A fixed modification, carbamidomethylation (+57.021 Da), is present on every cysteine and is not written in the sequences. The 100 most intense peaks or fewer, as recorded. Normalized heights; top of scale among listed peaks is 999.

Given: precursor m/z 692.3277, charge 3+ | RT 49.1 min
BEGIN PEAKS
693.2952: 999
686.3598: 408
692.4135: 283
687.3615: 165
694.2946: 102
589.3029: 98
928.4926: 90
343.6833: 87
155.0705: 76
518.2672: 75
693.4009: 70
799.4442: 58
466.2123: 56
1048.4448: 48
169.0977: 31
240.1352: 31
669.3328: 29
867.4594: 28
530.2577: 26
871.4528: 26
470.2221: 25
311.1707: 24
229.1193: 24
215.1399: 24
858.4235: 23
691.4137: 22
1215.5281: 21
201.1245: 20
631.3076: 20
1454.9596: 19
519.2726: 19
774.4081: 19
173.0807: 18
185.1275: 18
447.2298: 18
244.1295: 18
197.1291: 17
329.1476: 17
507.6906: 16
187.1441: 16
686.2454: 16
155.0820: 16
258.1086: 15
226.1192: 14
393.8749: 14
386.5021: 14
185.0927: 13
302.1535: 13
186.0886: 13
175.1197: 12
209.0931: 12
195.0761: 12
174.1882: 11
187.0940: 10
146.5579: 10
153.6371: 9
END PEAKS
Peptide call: ITAQENDM[Oxidation]EVELPAAANSR
Estimated confidence: 99%
Alternative assignments: none found
Modified residues: oxidation on M8; Theoretical neutral mass: 2073.9637 Da; Share of listed intensity explained: 40%; Backbone bonds with an ion: 9 of 18; Protein match: Kinesin-like protein KIF2C (KIF2C, Q99661); Protein positions: 122-140; Species: Homo sapiens; Residues the ladder does not order: I1-T2, A3-E9, A16-S18
Peak assignments: 175.1197 -> y1, 447.2298 -> y4, 518.2672 -> y5, 589.3029 -> y6, 686.3598 -> y7, 343.6833 -> y7 2+, 799.4442 -> y8, 928.4926 -> y9, 215.1399 -> b2, 1048.4448 -> b9, 669.3328 -> y7-NH3, 197.1291 -> b2-H2O, 187.1441 -> a2, 169.0977 -> int PA, 186.0886 -> int AN, 201.1245 -> int EV-CO, 229.1193 -> int EV, 240.1352 -> int PAA, 258.1086 -> int QE, 311.1707 -> int PAAA, 329.1476 -> int AQE, 519.2726 -> y5 isotope, 687.3615 -> y7 isotope

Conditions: Material from Homo sapiens was analysed. Sample details: material: cultured colon cancer cells; method: Q Exactive LC-MS/MS. The proteins had been digested by trypsin. The fragmentation method was HCD.